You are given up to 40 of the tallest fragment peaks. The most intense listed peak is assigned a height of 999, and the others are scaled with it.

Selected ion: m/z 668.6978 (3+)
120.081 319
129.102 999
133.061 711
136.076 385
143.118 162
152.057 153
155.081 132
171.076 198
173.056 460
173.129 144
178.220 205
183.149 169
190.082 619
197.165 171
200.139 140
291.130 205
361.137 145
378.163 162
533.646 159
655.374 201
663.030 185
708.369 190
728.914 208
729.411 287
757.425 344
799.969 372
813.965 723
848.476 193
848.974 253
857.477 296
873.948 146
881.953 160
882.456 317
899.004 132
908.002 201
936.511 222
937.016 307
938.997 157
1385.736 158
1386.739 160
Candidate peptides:
1. KILESDRKEPLFGISTGN: high, 90%
Modifications: none
Error: +1.4 ppm
Explained intensity: 63%
Backbone bonds with an ion: 8 of 17
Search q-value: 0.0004
Neutral mass: 2003.072 Da
Residues whose order the peaks leave open: K1-I2, L3-L11
Labelled peaks:
120.081 319 F immonium
129.102 999 none
133.061 711 y1
136.076 385 none
143.118 162 none
152.057 153 none
155.081 132 none
171.076 198 none
173.056 460 y2-NH3
173.129 144 none
178.220 205 none
183.149 169 none
190.082 619 y2
197.165 171 none
200.139 140 none
291.130 205 y3
361.137 145 y4-NH3
378.163 162 y4
533.646 159 none
655.374 201 b11++
663.030 185 p-NH3+++
708.369 190 y13-H2O++
728.914 208 b12++
729.411 287 b12++ M+1
757.425 344 b13++
799.969 372 none
813.965 723 b14++
848.476 193 b15-H2O++
848.974 253 b15-NH3++
857.477 296 b15++
873.948 146 none
881.953 160 y16++
882.456 317 y16++ M+1
899.004 132 b16-H2O++
908.002 201 b16++
936.511 222 b17++
937.016 307 b17++ M+1
938.997 157 none
1385.736 158 none
1386.739 160 none

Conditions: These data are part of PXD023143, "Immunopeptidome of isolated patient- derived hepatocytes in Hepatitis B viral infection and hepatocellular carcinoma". The sample derives from Homo sapiens. Conditions of this sample: extract: HLA-I bound peptides (immunoprecipitation). The spectra come from peptides that were not subjected to protease digestion. The measurements used Orbitrap Fusion Lumos as the mass spectrometer and HCD for fragmentation.